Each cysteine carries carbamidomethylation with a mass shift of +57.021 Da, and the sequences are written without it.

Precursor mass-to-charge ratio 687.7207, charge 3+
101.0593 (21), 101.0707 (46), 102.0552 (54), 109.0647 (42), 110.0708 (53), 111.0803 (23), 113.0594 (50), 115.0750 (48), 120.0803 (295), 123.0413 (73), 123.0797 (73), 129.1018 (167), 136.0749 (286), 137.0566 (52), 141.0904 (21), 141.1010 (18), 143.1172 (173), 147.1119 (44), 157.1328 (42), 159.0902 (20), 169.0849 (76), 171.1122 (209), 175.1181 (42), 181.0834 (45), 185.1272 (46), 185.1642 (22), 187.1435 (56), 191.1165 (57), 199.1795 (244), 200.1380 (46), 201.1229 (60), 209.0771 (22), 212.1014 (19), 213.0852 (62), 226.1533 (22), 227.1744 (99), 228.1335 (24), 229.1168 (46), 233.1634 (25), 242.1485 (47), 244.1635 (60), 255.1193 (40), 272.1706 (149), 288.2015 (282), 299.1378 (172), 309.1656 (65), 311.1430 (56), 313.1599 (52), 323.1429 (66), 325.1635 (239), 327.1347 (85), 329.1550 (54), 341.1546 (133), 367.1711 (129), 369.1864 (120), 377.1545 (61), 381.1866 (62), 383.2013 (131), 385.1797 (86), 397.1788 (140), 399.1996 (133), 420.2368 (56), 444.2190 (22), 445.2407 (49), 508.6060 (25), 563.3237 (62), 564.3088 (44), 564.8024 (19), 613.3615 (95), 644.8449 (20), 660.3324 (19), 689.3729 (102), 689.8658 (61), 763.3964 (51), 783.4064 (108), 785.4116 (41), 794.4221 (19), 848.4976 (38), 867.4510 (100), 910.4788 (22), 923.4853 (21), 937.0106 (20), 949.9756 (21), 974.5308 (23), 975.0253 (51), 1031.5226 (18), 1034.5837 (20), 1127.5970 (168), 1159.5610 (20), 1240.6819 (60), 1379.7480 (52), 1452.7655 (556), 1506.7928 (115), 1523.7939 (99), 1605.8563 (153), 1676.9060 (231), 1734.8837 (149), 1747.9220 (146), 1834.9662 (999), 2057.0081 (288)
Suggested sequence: LLSAAVQAFYLRDPIDLR
Conf.: firm
Error: -0.8 ppm
Cleavages seen: 10 of 17
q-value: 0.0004
Source protein: Protein ecdysoneless homolog (Ecd, Q9CS74)
Species: Mus musculus
Measured neutral mass: 2060.140 Da
Residues whose order the peaks leave open: A8-D13, P14-D16
Fragment ions: imm. Q 101.07 | imm. F 120.08 | imm. Y 136.07 | y1 175.12 | a2 199.18 | b2 227.17 | internal AAV 242.15 | y2 288.20 | internal RDP 369.19 | y5 613.36 | y11^2 689.87 | y13-H2O^2 794.42 | y7-NH3 867.45 | y17^2 974.53 | y17^2 13C 975.03 | y12 1506.79 | y13 1605.86 | y14 1676.91 | y15 1747.92 | y16 1834.97

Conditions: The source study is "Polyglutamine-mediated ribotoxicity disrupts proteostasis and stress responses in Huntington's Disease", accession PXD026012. Organisms in this study: Homo sapiens and Mus musculus. Polysome or detergent-resistant aggregate proteins precipitated with methanol-chloroform, reduced, alkylated and trypsin digested in urea. Peptides were separated by nanoLC on a C18 EASY-Spray column and analysed by data-dependent MS/MS on a Q Exactive Plus or Orbitrap Elite. Recorded for this sample: method: HCD, Orbitrap MS/MS peak list (MaxQuant). The protein sample was treated with trypsin for digestion. Processing: isotope clusters collapsed and converted to charge 1; other peaks left as measured.